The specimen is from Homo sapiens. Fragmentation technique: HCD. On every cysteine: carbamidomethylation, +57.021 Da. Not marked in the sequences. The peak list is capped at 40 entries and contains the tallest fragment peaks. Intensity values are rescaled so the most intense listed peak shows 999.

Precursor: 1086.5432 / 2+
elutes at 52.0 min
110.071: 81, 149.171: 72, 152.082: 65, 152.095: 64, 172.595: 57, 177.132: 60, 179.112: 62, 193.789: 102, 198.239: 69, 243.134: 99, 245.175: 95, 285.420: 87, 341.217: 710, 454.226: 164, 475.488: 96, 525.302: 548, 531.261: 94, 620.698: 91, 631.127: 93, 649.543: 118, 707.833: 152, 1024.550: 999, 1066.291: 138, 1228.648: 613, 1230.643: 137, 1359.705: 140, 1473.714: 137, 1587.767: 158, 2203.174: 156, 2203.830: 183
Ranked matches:
- GTLEALNNMGFPSAMLPSPPK (0.90)
Precursor mass error: -1.7 ppm
Intensity explained: 61%
Backbone bonds with an ion: 6 of 20
Neutral mass: 2171.072 Da
Order taken from the database: G1-L6, N8-M9, G10-F11, P12-L16, P17-S18, P19-K21
Peaks accounted for: 243.13 is internal LE, 341.22 is y3, 454.23 is b5-H2O, 525.30 is y5, 1024.55 is y10, 1228.65 is y12, 1473.71 is y14, 1587.77 is y15